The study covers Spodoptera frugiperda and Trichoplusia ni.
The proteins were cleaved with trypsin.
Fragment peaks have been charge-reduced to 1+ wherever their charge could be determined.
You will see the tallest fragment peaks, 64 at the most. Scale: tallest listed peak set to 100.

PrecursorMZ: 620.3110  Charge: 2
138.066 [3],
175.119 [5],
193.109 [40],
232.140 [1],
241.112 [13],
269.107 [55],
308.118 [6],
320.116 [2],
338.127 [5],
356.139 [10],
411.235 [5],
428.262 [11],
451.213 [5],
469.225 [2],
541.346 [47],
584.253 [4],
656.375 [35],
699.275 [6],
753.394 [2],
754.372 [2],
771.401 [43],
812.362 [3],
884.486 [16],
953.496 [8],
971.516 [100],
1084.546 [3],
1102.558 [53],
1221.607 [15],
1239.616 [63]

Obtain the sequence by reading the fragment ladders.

The precursor m/z of 620.3110 at charge 2+ translates to a neutral mass of 1238.607 Da.

Stepping through the y ions from the C-terminus, beginning from water plus a proton (19.018):
y1 175.119: +156.101 = R
y2 232.140: +57.021 = G
y4 428.262: +196.122 = perhaps P + V (order unknown)
y5 541.346: +113.084 = L/I
y6 656.375: +115.029 = D
y7 771.401: +115.026 = possibly D
y8 884.486: +113.085 = L/I
y9 971.516: +87.030 = S
y10 1102.558: +131.042 = M
Spacing between the final y ion and MH+: 137.06 = H

From a start of one proton (1.007), the b ions read from the N-terminal end:
b2 269.107: +268.100 = perhaps H + M (order unknown)
b3 356.139: +87.032 = S
b4 469.225: +113.086 = L/I
b5 584.253: +115.028 = possibly D
b6 699.275: +115.022 = D
b7 812.362: +113.087 = L/I

So far the sequence reads HMSL<gap 115.028>DL<gap 196.122>GR, with masses in place of the unread parts. Read L as L or I.

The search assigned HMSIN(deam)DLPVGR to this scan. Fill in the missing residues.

115.028 Da is N(deam), whose residues add up to 115.027.
196.122 Da is PV, whose residues add up to 196.121.
Whole peptide: calculated 1238.608 Da, measured 1238.607.

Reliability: 0.99
Identified fragments:
* 971.516 = y9
* 1239.616 = precursor
* 269.107 = b2
* 1102.558 = y10
* 541.346 = y5
* 771.401 = y7
* 656.375 = y6
* 884.486 = y8
* 241.112 = a2
* 428.262 = y4
* 356.139 = b3
* 699.275 = b6
* 338.127 = b3-H2O
* 411.235 = y4-NH3
* 175.119 = y1
* 451.213 = b4-H2O
* 584.253 = b5
* 1084.546 = y10-H2O
* 812.362 = b7
* 754.372 = y7-NH3
* 469.225 = b4
* 753.394 = y7-H2O
* 232.140 = y2